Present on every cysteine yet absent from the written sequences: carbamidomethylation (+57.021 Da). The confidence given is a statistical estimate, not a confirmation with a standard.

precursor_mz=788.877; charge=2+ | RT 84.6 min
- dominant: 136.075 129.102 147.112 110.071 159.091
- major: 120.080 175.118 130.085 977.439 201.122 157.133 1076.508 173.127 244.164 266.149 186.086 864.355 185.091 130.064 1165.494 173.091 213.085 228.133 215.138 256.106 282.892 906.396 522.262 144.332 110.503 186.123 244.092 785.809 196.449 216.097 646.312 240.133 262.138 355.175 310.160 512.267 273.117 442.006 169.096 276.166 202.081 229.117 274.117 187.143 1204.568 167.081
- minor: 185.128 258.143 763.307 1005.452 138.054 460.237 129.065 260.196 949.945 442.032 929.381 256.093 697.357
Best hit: WSVQVITDENEEK
Estimated probability: 99%
Not ruled out: none found
Modified residues: none; Formula: C68H105N17O26; Theoretical neutral mass: 1575.7417 Da; Matched intensity: 27%; Bonds covered: 7 of 12; Residues whose order the peaks leave open: W1-S2, D8-E12
Peak assignments:
129.102  y1-H2O+
130.085  y1-NH3+
147.112  y1+
159.091  imm. W
256.106  b2-H2O+
258.143  y2-H2O+
274.117  b2+
355.175  b3-H2O+
763.307  y6+
864.355  y7+
977.439  y8+
1076.508  y9+
1204.568  y10+

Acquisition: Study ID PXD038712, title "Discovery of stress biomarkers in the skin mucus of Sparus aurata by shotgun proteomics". Sample species: Sparus aurata. Sample conditions: material: skin mucus; treatment: hypoxia. Protein digestion was performed with trypsin. Instrument: Q Exactive.